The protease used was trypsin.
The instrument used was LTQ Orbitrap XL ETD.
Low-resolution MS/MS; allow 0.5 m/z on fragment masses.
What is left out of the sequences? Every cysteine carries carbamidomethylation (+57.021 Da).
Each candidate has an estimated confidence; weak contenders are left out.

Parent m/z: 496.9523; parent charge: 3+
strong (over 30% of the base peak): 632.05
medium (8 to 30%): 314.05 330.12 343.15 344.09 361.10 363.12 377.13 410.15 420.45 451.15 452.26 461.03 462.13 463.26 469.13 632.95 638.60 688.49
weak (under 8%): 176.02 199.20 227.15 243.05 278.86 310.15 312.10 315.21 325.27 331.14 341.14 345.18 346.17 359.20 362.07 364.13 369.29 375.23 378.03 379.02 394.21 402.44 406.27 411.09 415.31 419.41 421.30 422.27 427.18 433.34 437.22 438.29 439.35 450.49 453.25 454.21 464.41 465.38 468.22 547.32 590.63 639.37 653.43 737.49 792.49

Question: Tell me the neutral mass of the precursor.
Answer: 1487.835 Da, the result of (m/z minus 1.00728) times 3.

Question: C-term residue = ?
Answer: Lysine (K)

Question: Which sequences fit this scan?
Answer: IIARPSVVDIDYK
Estimated probability: 98%
Competing matches: nothing close

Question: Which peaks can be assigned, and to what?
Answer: y11^2+ at 632.05, b6 at 638.60, y12^2+ at 688.49, y6^2+ at 377.13, y2 at 310.15, y5 at 653.43, a2 at 199.20, b7 at 737.49, b2 at 227.15

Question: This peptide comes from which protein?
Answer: Uncharacterized protein (TCDM_10537, V5D2Y5), residues 52 to 64.

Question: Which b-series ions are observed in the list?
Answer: b2, b6 and b7.

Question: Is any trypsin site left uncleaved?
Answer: Zero missed sites.

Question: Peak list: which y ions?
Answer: y2, y5, y6, y11 and y12.